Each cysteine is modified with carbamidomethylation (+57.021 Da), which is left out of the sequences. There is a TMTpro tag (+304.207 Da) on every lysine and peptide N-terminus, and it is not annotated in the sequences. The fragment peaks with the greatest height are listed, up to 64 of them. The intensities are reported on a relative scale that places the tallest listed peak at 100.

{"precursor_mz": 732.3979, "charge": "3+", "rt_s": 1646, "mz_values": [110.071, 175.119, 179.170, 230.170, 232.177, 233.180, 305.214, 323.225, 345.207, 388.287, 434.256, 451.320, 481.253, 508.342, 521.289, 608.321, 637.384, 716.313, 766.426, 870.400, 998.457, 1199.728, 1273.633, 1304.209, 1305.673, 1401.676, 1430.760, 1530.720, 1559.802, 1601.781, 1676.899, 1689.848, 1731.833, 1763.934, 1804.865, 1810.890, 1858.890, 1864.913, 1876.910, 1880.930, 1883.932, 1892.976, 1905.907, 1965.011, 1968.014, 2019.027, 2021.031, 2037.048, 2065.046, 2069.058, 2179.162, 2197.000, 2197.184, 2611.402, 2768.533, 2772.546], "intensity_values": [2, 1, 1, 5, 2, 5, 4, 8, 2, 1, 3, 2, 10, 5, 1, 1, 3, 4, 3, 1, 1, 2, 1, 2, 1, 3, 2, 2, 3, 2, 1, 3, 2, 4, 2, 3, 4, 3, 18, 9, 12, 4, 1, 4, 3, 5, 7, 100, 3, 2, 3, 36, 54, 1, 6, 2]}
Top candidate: ESSTCQKEEGK
ID confidence: probable
Other candidates: none in contention
Modifications: only the fixed ones
Elemental formula: C73[13C]21H158N18[15N]6O32S
Mass error: -0.1 ppm
Source protein: Islet cell autoantigen 1 (Ica1, Q63054)
Location: 311-321
Taxon: Rattus norvegicus
Observed mass: 2194.172 Da
Residues whose order the peaks leave open: T4-K7
Matched peaks: y2 = 508.342 | cleaved tag = 305.214 | y4 = 766.426 | b1 = 434.256 | y3 = 637.384 | y1 = 451.320 | b2 = 521.289 | b3 = 608.321

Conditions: The origin of the sample is Rattus norvegicus. Conditions of this sample: material: hippocampus; time: aged (70 weeks old at start); tmt mix: ethanol gavage and water gavage rats; fraction: 21. The digesting enzyme was trypsin. What were the spectra measured on? Q Exactive HF.